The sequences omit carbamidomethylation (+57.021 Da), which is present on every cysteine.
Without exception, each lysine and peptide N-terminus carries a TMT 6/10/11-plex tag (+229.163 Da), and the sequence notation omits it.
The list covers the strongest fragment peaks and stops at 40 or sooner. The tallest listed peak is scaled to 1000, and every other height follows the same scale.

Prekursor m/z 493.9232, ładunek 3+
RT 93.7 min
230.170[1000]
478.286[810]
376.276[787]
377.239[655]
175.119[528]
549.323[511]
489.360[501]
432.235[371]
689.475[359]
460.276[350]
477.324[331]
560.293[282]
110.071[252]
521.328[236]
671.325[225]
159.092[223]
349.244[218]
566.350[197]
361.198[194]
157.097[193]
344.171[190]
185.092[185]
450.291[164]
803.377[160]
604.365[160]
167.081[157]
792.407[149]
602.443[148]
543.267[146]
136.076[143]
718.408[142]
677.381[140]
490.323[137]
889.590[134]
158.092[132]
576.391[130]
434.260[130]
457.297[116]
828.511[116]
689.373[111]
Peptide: FTAQDQQAWR (prob. 0.99)
Modified residues: only the fixed ones | Cleavages seen: 9 of 9 | Neutral mass: 1478.748 Da
Fragment matches:
230.170[1000] [intact tag]
478.286[810] [b2+]
376.276[787] [?]
377.239[655] [b1+]
175.119[528] [y1+]
549.323[511] [b3+]
489.360[501] [?]
432.235[371] [y3+]
689.475[359] [?]
460.276[350] [b2-H2O+]
477.324[331] [?]
560.293[282] [y4+]
110.071[252] [?]
521.328[236] [a3+]
671.325[225] [y5-NH3+]
159.092[223] [immonium W]
349.244[218] [a1+]
566.350[197] [?]
361.198[194] [y2+]
157.097[193] [?]
344.171[190] [y2-NH3+]
185.092[185] [?]
450.291[164] [a2+]
803.377[160] [y6+]
604.365[160] [?]
167.081[157] [?]
792.407[149] [b5+]
602.443[148] [?]
543.267[146] [y4-NH3+]
136.076[143] [?]
718.408[142] [?]
677.381[140] [b4+]
490.323[137] [?]
889.590[134] [?]
158.092[132] [y1-NH3+]
576.391[130] [?]
434.260[130] [?]
457.297[116] [?]
828.511[116] [?]
689.373[111] [?]

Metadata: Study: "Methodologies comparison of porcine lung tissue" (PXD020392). In terms of species, the sample is from Sus scrofa domesticus. The sample was digested using trypsin. Peptides were fragmented with HCD and the spectra were recorded on Orbitrap Fusion Lumos.